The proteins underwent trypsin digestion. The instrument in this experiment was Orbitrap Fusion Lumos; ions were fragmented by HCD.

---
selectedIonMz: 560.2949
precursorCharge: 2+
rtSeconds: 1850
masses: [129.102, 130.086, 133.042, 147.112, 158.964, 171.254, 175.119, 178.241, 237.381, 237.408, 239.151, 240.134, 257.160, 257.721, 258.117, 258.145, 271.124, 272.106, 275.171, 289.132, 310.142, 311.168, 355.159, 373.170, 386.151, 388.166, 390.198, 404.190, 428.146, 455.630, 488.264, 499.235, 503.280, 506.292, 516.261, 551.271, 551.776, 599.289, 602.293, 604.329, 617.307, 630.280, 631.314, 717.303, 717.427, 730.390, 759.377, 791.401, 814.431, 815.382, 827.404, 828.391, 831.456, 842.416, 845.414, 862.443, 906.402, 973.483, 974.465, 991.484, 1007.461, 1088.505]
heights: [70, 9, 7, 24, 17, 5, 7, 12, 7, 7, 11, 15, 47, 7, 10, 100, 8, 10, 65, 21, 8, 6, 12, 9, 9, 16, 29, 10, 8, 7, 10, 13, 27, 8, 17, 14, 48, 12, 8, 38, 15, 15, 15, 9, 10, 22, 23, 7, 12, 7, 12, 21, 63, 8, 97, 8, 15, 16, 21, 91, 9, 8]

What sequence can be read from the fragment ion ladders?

The precursor has m/z 560.2949 and charge 2+, which gives a neutral mass of 1118.575 Da.

y ladder from the C-terminus, baseline water + proton = 19.018:
y1 147.112: +128.094 = K
y2 275.171: +128.059 = Q
y3 390.198: +115.027 = D
y4 503.280: +113.082 = L/I
y5 604.329: +101.049 = T
y7 831.456: +227.127 = a mass that would fit A + R, or L/I + N, or Q + V
y8 991.484: +160.028 = C(+57.02)
Whole peptide (MH+) minus the last y ion: 128.10 = K

b fragments, read from the N-terminus, starting with one proton (1.007):
b2 289.132: +288.125 = a mass that would fit C(+57.02) + K
b4 516.261: +227.129 = a mass that would fit A + R, or L/I + N, or Q + V
b5 617.307: +101.046 = T
b6 730.390: +113.083 = L/I
b7 845.414: +115.024 = D
b8 973.483: +128.069 = Q
Gap between the last b ion and the whole peptide (MH+, less water): 128.09 = K

Reading, N- to C-terminus: KC(cam)[gap 227.129]TLDQK (unresolved stretches are given as masses). Read L as L or I.

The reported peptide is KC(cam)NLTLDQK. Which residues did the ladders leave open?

- NL: calculated 227.127, observed 227.129
Calculated mass 1118.575 Da; observed 1118.575 Da.

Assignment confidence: confident, 99%
Labelled peaks: y1+ = 147.112, y2+ = 275.171, y3+ = 390.198, y4+ = 503.280, y5+ = 604.329, y7+ = 831.456, y8+ = 991.484, b2+ = 289.132, b4+ = 516.261, b5+ = 617.307, b6+ = 730.390, b7+ = 845.414, b8+ = 973.483, y1-H2O+ = 129.102, y1-NH3+ = 130.086, y2-H2O+ = 257.160, y2-NH3+ = 258.145, y3-NH3+ = 373.170, y7-NH3+ = 814.431, y8-NH3+ = 974.465, b2-H2O+ = 271.124, b2-NH3+ = 272.106, b3-NH3+ = 386.151, b4-NH3+ = 499.235, b7-H2O+ = 827.404, b7-NH3+ = 828.391, a4+ = 488.264, prec-NH3++ = 551.776, internal C(cam)NL = 388.166, imm. C(cam) = 133.042